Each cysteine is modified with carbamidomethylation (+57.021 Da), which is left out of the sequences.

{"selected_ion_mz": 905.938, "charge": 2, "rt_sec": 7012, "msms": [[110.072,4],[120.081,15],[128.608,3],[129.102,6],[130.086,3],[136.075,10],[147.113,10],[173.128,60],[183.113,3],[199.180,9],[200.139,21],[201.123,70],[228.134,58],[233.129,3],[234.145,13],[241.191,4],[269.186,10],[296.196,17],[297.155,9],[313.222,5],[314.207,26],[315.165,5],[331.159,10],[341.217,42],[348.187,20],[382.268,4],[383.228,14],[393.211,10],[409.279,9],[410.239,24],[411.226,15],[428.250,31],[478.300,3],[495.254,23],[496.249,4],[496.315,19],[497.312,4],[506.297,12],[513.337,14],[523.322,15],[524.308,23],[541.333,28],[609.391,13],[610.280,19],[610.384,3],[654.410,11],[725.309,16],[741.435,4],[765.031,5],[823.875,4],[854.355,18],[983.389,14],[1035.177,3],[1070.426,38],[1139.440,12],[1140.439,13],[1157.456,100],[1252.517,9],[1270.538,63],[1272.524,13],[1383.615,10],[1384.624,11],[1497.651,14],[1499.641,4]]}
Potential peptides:
1. SLLNLLSSEEDDFNSK - high, 99%
Chemical formula: C77H123N19O31 | Theoretical neutral mass: 1809.8632 Da | Share of listed intensity explained: 81% | From protein: Fanconi anemia group I protein homolog (Fanci, Q8K368) | Position in protein: 961-976 | Organism: Mus musculus | Measured neutral mass: 1809.861 Da | Residues whose order the peaks leave open: S1-L2
Labelled peaks: 120.081 -> immonium F, 129.102 -> y1-H2O, 130.086 -> y1-NH3, 147.113 -> y1, 173.128 -> a2, 183.113 -> b2-H2O, 200.139 -> LN-CO internal, 201.123 -> b2, 228.134 -> LN internal, 234.145 -> y2, 296.196 -> b3-H2O, 314.207 -> b3, 331.159 -> y3-NH3, 341.217 -> LLN internal, 348.187 -> y3, 410.239 -> b4-H2O, 411.226 -> b4-NH3, 428.250 -> b4, 495.254 -> y4, 513.337 -> a5, 523.322 -> b5-H2O, 524.308 -> b5-NH3, 541.333 -> b5, 610.280 -> y5, 654.410 -> b6, 725.309 -> y6, 854.355 -> y7, 983.389 -> y8, 1070.426 -> y9, 1139.440 -> y10-H2O, 1140.439 -> y10-NH3, 1157.456 -> y10, 1252.517 -> y11-H2O, 1270.538 -> y11, 1383.615 -> y12, 1384.624 -> y12 isotope

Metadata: Species sampled: Mus musculus. Sample details: strain: E14 embryonic stem cells; material: nuclear extract; genotype: endogenous N-terminal FLAG-HA-tagged Kat6b; treatment: FLAG affinity purification, bait KAT6B; extract: anti-FLAG pull-down eluate, in-gel trypsin digest. Digestion of the proteins employed trypsin. The mass spectrometer used was Orbitrap Fusion Lumos, with HCD as the fragmentation method.